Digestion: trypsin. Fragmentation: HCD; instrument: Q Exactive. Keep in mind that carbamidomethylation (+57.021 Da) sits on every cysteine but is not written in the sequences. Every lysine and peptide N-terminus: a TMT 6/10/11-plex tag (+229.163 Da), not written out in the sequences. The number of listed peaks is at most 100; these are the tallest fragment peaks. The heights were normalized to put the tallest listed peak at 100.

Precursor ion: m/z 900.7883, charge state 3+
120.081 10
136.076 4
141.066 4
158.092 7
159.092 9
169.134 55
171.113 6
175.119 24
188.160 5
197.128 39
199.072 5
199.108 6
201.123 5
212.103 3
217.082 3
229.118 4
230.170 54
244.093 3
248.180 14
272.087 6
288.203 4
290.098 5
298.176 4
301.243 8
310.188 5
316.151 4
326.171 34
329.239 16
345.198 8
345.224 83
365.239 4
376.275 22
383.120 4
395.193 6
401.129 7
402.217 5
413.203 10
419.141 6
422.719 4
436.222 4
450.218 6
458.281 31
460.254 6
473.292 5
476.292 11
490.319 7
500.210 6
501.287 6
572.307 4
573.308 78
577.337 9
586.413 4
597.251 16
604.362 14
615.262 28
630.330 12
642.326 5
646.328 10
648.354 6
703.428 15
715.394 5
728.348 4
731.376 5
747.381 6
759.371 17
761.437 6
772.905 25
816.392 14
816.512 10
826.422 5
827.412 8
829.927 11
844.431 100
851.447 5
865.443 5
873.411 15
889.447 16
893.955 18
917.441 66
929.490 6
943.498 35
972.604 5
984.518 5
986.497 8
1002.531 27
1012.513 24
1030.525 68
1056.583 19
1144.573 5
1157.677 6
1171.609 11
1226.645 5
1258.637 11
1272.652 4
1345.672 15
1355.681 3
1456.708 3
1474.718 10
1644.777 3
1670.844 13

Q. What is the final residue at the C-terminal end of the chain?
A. It is arginine (R).

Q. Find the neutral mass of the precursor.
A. M = (m/z − 1.00728) × 3 = 2699.343 Da.

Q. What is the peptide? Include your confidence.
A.
#1 VEN[+0.9840]GEGTIPVESSDIVPTWDGIR 0.99

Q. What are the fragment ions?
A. y7+ = 844.431, y3+ = 345.224, b3+ = 573.308, b8+ = 1030.525, b7+ = 917.441, int PV-CO = 169.134, cleaved tag = 230.170, int PV = 197.128, y8+ = 943.498, int PVE = 326.171, b2+ = 458.281, int PVESSD = 615.262, a8+ = 1002.531, y1+ = 175.119, b8-H2O+ = 1012.513, y9+ = 1056.583, b5+ = 759.371, a7+ = 889.447, b1+ = 329.239, y12+ = 1345.672, b6+ = 816.392, y15+ = 1670.844, b4+ = 630.330, y10+ = 1171.609, y11+ = 1258.637, int PVES = 413.203, y5+ = 646.328, y13+ = 1474.718, imm(W) = 159.092, a1+ = 301.243, y7-NH3+ = 827.412, y1-NH3+ = 158.092, int ESSD = 419.141, int GI = 171.113, int SSD-H2O = 272.087, y4+ = 460.254, int PTWD = 500.210, y6+ = 747.381, int PT = 199.108, int SSD = 290.098, int ES-H2O = 199.072, b10+ = 1226.645, a5+ = 731.376, y7-H2O+ = 826.422, int VE-CO = 201.123, y7++ = 422.719, int VE = 229.118, int VES = 316.151, int VPT = 298.176, y2+ = 288.203, int ES = 217.082, b14+ = 1644.777, y13-H2O+ = 1456.708, int GEG = 244.093, b11+ = 1355.681